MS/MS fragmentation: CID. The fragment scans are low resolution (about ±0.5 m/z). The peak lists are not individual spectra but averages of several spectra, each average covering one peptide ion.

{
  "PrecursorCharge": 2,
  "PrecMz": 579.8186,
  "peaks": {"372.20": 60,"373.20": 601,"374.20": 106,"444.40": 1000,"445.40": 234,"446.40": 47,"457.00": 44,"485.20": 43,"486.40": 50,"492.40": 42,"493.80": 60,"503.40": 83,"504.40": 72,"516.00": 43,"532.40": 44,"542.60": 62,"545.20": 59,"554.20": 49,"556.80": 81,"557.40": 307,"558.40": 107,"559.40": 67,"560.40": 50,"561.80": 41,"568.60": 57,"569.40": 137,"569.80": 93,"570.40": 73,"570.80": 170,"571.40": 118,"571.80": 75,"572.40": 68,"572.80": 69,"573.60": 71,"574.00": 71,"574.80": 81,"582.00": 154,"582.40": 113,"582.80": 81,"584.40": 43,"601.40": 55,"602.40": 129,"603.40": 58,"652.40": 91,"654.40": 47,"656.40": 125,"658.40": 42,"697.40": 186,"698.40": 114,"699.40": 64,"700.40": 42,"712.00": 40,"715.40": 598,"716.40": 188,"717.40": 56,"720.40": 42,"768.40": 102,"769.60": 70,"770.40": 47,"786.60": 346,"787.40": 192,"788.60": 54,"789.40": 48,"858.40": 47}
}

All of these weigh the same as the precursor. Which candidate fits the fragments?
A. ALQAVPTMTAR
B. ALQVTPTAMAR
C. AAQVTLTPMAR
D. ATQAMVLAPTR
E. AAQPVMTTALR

D = ATQAMVLAPTR.

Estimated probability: 0.99
Fragment matches:
- 372.20: b4
- 373.20: y3
- 374.20: y3 13C
- 444.40: y4
- 445.40: y4 13C
- 503.40: b5
- 557.40: y5
- 558.40: y5 13C
- 570.80: precursor-H2O²⁺
- 584.40: b6-H2O
- 602.40: b6
- 603.40: b6 13C
- 656.40: y6
- 697.40: b7-H2O
- 715.40: b7
- 716.40: b7 13C
- 768.40: b8-H2O
- 786.60: b8